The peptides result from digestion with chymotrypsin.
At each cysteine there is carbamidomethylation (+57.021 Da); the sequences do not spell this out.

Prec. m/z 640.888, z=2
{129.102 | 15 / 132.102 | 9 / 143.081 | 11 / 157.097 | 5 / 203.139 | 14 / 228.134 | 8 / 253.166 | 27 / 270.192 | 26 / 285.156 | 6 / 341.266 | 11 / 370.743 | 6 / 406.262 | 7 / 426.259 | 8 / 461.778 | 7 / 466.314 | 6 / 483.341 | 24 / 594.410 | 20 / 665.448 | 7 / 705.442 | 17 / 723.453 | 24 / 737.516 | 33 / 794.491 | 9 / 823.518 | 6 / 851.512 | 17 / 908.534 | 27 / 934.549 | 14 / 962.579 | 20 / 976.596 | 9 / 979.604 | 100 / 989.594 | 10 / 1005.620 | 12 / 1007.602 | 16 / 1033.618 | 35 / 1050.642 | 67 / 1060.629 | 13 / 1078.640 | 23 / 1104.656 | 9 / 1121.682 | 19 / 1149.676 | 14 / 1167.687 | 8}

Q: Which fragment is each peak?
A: 132.102 = y1, 203.139 = y2, 1167.687 = y11, 270.192 = b2, 466.314 = b4, 594.410 = b5, 723.453 = b6, 851.512 = b7, 426.259 = b7^2, 908.534 = b8, 1007.602 = b9, 1078.640 = b10, 1149.676 = b11, 253.166 = b2-NH3, 705.442 = b6-H2O, 989.594 = b9-H2O, 1060.629 = b10-H2O, 341.266 = a3, 823.518 = a7, 979.604 = a9, 1050.642 = a10, 1121.682 = a11, 129.102 = GV-CO internal, 143.081 = AA internal, 157.097 = GV internal, 228.134 = GVA internal, 285.156 = QGV internal

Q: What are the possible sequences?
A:
- IRVPKEQGVAAL, probability 0.99

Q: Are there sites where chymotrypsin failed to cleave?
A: Zero.

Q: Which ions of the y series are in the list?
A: y1, y2 and y11.